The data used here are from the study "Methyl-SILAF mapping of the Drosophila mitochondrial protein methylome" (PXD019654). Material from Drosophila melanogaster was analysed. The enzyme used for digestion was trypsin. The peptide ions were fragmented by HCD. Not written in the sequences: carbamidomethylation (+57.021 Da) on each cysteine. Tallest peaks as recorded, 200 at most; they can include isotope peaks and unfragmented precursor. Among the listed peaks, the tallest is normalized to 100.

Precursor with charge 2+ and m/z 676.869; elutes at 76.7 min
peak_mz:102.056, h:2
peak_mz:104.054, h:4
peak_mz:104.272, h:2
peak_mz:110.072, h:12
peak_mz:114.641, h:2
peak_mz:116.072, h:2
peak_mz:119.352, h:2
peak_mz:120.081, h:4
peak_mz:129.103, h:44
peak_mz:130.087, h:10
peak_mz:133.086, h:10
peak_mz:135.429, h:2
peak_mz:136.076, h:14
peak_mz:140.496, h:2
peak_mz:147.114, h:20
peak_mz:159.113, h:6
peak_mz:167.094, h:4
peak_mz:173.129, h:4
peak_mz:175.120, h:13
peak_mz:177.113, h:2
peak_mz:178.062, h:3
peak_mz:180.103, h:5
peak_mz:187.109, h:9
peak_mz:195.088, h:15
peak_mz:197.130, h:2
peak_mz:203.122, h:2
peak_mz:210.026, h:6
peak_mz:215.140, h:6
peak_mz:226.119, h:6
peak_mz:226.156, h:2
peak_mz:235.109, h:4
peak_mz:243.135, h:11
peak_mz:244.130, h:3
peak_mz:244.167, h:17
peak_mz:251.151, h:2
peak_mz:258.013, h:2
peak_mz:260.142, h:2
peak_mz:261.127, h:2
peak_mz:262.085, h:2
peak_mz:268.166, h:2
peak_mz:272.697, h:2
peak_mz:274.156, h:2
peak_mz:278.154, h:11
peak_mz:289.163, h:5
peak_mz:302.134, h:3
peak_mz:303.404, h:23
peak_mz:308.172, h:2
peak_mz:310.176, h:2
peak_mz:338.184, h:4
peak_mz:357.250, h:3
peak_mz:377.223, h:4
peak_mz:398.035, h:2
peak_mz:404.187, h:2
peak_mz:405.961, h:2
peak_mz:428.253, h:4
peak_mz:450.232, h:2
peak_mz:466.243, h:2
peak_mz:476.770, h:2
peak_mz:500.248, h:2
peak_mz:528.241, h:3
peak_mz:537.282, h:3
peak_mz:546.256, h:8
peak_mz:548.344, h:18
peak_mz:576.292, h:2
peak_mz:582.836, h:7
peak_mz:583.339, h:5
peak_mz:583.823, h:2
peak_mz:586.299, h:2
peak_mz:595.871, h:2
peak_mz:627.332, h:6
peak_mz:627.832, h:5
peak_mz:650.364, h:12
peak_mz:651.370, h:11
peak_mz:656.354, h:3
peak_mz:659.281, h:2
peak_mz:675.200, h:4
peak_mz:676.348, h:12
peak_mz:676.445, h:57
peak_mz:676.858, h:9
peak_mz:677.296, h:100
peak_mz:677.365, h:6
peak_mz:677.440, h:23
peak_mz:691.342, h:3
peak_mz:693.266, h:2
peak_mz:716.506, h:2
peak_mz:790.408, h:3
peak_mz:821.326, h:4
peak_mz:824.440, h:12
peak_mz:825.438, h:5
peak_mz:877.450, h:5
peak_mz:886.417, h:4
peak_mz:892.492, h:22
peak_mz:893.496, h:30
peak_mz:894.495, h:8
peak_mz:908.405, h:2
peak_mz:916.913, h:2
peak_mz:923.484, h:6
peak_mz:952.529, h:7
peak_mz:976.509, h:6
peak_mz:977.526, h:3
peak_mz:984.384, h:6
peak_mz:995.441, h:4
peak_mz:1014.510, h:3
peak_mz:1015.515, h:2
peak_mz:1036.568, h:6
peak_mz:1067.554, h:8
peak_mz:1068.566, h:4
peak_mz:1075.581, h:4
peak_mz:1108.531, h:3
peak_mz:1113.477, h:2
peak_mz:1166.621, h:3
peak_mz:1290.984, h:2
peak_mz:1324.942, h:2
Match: VSVDKGYQVVMK
ID confidence: 0.99
PTMs: none
Chemical formula: C60H101N15O18S
Calculated monoisotopic mass: 1351.7170 Da
Intensity explained: 24%
Cleavages seen: 9 of 11
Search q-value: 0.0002
Source protein: Trifunctional enzyme subunit alpha, mitochondrial (Mtpalpha, Q9V397)
Organism: Drosophila melanogaster
Explained peaks: y1-H2O = 129.103; y1 = 147.114; immonium Y = 136.076; y7 = 824.440; y2 = 278.154; y1-NH3 = 130.087; b2 = 187.109; y9 = 1067.554; y8 = 952.529; y11^2+ = 627.332; b9 = 976.509; a2 = 159.113; y7 M+1 = 825.438; y11^2+ M+1 = 627.832; b8 = 877.450; y3 = 377.223; immonium M = 104.054; b10 = 1075.581; y9 M+1 = 1068.566; internal SVD = 302.134; y10 = 1166.621; y10^2+ = 583.823; y8^2+ = 476.770; y2-H2O = 260.142; y2-NH3 = 261.127; b3-H2O = 268.166